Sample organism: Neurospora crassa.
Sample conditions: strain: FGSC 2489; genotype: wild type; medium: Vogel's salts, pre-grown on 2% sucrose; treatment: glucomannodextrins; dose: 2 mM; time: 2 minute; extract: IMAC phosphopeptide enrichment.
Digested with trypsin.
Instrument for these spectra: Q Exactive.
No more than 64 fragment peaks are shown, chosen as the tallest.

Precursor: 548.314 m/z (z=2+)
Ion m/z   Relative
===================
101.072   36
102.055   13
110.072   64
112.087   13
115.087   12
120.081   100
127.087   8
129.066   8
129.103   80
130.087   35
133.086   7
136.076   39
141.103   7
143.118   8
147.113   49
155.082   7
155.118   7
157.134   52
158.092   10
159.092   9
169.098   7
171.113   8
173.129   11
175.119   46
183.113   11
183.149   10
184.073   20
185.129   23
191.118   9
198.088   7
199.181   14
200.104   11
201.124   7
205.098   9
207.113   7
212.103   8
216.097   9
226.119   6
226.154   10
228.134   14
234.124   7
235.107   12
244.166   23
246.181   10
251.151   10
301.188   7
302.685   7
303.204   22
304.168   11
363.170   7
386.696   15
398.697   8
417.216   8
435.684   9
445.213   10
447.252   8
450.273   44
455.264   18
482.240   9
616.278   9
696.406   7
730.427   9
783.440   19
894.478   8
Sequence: LAQSFVFGVK
P(correct): 99%
Modified residues: none; Formula: C53H82N12O13; Share of listed intensity explained: 46%; Protein match: UDP-galactopyranose mutase (NCU01824, Q1K582); Location: 495-504; Taxon: Neurospora crassa; Measured neutral mass: 1094.613 Da; Order not shown by the fragments: L1-A2, F5-V6
Peak assignments: imm Q 101.072, imm F 120.081, y1-H2O 129.103, y1-NH3 130.087, y1 147.113, a2 157.134, b2 185.129, y2 246.181, y3 303.204, internal VFG 304.168, y8-H2O²⁺ 447.252, y4 450.273, y6 696.406, y7 783.440, y8-NH3 894.478